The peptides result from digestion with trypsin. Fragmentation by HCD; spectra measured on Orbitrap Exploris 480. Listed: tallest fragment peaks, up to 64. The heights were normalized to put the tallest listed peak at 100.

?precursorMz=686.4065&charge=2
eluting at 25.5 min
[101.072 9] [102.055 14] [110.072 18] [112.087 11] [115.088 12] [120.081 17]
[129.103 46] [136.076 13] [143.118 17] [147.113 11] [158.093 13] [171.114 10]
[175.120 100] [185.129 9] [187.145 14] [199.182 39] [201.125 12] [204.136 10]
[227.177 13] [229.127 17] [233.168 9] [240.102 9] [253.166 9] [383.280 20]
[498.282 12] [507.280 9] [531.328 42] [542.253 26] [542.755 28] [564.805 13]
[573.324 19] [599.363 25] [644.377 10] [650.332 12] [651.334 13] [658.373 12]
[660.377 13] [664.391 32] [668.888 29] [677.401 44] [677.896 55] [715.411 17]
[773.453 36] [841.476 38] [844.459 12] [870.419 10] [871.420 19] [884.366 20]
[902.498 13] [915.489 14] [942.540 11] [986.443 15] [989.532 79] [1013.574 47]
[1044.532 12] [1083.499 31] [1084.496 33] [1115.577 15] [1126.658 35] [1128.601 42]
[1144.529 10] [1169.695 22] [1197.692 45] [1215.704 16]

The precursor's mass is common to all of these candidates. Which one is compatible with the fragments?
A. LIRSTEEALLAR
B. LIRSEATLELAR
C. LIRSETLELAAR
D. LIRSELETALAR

D = LIRSELETALAR. How many b and y ions match? 10 for A, 11 for B, 10 for C and 15 for D.

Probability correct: 99%
Fragment assignments: 102.06 [Imm-E], 112.09 [Imm-R-NH3], 158.09 [y1-NH3], 175.12 [y1], 185.13 [internal AL], 199.18 [a2], 227.18 [b2], 229.13 [y2-NH3], 383.28 [b3], 498.28 [b9-H2O²⁺], 507.28 [b9²⁺], 531.33 [y5], 564.81 [y10-NH3²⁺], 573.32 [y10²⁺], 599.36 [b5], 660.38 [y6], 677.40 [precursor-H2O²⁺], 677.90 [precursor-NH3²⁺], 773.45 [y7], 841.48 [b7], 902.50 [y8], 942.54 [b8], 989.53 [y9], 1013.57 [b9], 1126.66 [b10], 1128.60 [y10-NH3], 1169.70 [a11], 1197.69 [b11]